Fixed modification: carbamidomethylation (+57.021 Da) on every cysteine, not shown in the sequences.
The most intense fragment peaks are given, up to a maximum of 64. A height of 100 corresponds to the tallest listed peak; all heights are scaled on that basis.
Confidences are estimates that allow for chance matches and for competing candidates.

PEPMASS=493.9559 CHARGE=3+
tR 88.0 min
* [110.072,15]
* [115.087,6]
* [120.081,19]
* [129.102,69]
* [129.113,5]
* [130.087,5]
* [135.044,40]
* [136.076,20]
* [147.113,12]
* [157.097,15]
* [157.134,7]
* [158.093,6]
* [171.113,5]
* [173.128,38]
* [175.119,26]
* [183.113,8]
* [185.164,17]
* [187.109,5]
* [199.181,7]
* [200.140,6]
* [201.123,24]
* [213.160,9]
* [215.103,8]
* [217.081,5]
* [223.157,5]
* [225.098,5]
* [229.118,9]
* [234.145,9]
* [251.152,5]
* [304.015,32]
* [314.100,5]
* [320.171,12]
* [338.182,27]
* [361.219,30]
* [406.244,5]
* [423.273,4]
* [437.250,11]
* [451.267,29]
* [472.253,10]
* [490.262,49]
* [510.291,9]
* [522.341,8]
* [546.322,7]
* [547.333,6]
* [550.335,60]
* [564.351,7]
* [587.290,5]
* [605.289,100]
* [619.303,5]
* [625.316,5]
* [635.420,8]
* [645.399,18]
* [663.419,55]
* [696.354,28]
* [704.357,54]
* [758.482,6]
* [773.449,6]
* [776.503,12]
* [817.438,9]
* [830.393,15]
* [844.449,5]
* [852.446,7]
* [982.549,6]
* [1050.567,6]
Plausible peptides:
1) ISHIVLIVDESVR	0.99
PTMs: none; Share of listed intensity explained: 62%; Cleavages seen: 10 of 12; Residues whose order the peaks leave open: I1-S2, S11-V12
Ion assignments: 110.07 imm H; 129.11 imm R; 158.09 y1-17; 173.13 a2; 175.12 y1; 183.11 b2-18; 185.16 int(IV-28); 187.11 int(SV); 201.12 b2; 213.16 int(IV); 215.10 int(VD); 217.08 int(ES); 223.16 int(HI-28); 225.10 int(SH); 251.15 int(HI); 320.17 b3-18; 338.18 b3; 361.22 y3; 423.27 a4; 437.25 int(SHIV); 451.27 b4; 472.25 y4-18; 490.26 y4; 522.34 a5; 550.34 b5; 605.29 y5; 635.42 a6; 663.42 b6; 704.36 y6; 776.50 b7; 817.44 y7

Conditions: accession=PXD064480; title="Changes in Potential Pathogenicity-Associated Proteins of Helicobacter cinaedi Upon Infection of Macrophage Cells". Organism of origin: Helicobacter cinaedi CCUG 18818 = ATCC BAA-847. Sample conditions: strain: ATCC BAA-847. Proteolysis was carried out with trypsin. The mass spectrometer used for acquisition was Q Exactive HF.